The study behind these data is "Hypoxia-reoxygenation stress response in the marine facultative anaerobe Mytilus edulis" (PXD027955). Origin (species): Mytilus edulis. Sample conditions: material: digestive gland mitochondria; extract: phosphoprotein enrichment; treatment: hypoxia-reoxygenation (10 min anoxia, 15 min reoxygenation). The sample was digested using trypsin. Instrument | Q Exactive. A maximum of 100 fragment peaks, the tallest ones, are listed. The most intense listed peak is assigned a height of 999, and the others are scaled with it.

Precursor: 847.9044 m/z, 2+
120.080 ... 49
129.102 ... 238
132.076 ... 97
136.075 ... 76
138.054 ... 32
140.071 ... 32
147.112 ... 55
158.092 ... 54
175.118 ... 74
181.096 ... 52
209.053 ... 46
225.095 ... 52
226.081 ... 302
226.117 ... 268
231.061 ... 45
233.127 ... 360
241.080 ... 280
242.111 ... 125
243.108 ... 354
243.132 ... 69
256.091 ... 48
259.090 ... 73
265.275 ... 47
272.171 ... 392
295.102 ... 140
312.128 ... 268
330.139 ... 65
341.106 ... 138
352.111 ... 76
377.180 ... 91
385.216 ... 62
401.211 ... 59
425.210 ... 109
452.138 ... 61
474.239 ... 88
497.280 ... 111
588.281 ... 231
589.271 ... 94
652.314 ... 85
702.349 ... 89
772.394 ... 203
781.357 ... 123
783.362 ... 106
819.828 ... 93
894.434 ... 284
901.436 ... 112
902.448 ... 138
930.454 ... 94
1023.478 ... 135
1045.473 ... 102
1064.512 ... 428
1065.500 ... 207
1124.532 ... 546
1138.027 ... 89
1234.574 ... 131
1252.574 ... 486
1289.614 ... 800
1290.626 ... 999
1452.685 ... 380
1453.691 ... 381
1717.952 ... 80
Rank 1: NQSLQTEIENHEPR
P(correct): 99%
Other candidates: none in contention
Modified residues: none
Chemical formula: C69H111N23O27
Calculated monoisotopic mass: 1693.8020 Da
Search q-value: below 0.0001
Protein match: Spectrin beta chain (MEDL_33066, A0A8S3SLQ4)
Location: 1438-1451
Protein's organism: Mytilus edulis
Measured neutral mass: 1693.794 Da
Stretches of unproven order: N1-Q2, N10-H11
Fragment annotation: y9 1124.532, y10 1252.574, y2 272.171, y12 13C 1453.691, y12 1452.685, b2 243.108, b2-17 226.081, y7 894.434, b3-18 312.128, y8 1023.478, y10-18 1234.574, y6 781.357, b4-18 425.210, b7-18 783.362, y5 652.314, y1 175.118, b3 330.139, y3 401.211, y1-17 158.092, b2-18 225.095
Apparently also in the isolation window: SGPYPQYEAINGQNR [z=2] - b3 242.111, y4 474.239, y5 588.281, y9 1064.512, y11 1289.614